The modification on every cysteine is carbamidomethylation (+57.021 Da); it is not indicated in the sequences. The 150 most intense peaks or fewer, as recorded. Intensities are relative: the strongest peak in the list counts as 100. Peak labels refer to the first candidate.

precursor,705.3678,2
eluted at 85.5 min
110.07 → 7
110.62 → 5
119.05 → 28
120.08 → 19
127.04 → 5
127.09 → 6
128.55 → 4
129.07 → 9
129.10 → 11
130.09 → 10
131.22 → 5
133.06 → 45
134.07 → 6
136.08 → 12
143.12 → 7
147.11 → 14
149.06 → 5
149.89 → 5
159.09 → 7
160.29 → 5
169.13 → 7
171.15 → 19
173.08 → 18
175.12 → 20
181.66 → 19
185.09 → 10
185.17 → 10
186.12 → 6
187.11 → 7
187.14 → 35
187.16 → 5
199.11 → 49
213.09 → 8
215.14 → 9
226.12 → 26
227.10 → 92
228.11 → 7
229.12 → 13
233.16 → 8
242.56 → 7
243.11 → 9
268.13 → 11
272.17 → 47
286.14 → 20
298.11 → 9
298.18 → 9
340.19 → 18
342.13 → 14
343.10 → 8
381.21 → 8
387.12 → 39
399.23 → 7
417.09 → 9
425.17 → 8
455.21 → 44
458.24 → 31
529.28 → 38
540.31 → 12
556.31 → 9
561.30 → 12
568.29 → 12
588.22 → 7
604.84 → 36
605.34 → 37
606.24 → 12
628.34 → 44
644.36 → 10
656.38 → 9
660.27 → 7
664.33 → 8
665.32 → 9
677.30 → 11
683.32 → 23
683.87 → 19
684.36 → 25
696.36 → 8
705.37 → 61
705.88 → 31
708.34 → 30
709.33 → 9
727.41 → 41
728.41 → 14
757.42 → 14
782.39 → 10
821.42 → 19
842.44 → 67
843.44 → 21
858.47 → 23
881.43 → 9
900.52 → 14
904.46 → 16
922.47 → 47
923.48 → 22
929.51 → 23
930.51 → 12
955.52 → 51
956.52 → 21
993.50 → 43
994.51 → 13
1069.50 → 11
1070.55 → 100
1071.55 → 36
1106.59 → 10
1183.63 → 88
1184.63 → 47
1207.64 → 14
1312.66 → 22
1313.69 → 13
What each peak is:
y1 +R 175.12
y5 561.30
y6 +M[Oxidation] 708.34
y7 +I 821.42
y8 +T 922.47
y9 +A 993.50
y10 +L 1106.59
y11 +T 1207.64
y7-CH4SO 757.42
y8-CH4SO 858.47
y8-H2O 904.46
y9-CH4SO 929.51
b2-H2O 185.09
b3-H2O 286.14
b4-H2O 399.23
parent-H2O^2+ 696.36
parent^2+ 705.37
parent^2+ iso1 705.88
y8 iso1 923.48
y9-CH4SO iso1 930.51
y9 iso1 994.51
ID: TTTLATIM[Oxidation]SEIGR
Estimated probability: 90%
Molecular formula: C58H104N16O22S; Precursor error: -1.5 ppm; Backbone bonds with an ion: 8 of 12; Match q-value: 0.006; Protein: ESX-5 secretion system protein EccC5 (eccC5, P9WNA5); Protein's organism: Mycobacterium tuberculosis; Observed mass: 1408.721 Da; Residues whose order the peaks leave open: S9-G12

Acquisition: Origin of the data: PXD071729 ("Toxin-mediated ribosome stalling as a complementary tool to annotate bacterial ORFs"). Sample: Mycobacterium tuberculosis H37Rv. Peptides were produced with trypsin as the protease. Note that the instrument was Orbitrap Eclipse.